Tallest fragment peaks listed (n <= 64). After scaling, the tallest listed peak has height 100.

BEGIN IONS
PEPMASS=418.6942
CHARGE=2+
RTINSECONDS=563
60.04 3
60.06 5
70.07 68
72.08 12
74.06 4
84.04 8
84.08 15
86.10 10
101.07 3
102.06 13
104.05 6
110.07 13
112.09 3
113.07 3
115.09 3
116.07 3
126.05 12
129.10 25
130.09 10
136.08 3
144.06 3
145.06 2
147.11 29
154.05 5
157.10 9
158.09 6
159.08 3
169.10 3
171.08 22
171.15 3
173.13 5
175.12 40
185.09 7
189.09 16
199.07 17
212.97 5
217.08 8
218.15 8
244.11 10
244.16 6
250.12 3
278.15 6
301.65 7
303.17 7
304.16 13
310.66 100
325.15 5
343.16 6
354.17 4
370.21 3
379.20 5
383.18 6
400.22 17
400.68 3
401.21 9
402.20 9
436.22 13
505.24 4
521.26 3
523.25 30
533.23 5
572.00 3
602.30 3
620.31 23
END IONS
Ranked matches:
1) ESPSGTMK (99%)
Modified residues: none | Intensity explained: 62% | Backbone bonds with an ion: 7 of 7 | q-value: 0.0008 | From protein: Acylamino-acid-releasing enzyme (APEH, P80227) | Protein's organism: Bos taurus | Measured neutral mass: 835.374 Da
Peak labels: y1 (147.11), y2 (278.15), y3 (379.20), y4 (436.22), y5 (523.25), y6 (620.31), y6 2+ (310.66), y7 2+ (354.17), b2 (217.08), y1-H2O (129.10), y1-NH3 (130.09), y5-H2O (505.24), y6-H2O (602.30), y6-H2O 2+ (301.65), b2-H2O (199.07), a1 (102.06), a2 (189.09), internal SG (145.06), internal SP-CO (157.10), internal GT (159.08), internal SP (185.09), internal PSGT (343.16), imm S (60.04), imm P (70.07), imm T (74.06), imm E-H2O (84.04), imm K-NH3 (84.08), imm M (104.05)

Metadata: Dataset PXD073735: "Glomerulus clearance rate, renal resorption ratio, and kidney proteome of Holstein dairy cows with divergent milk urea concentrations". Species sampled: Bos taurus. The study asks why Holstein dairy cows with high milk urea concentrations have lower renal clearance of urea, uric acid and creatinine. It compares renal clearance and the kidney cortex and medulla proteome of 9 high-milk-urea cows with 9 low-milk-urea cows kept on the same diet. The digest was prepared with trypsin. Mass spectrometer used: Q Exactive HF.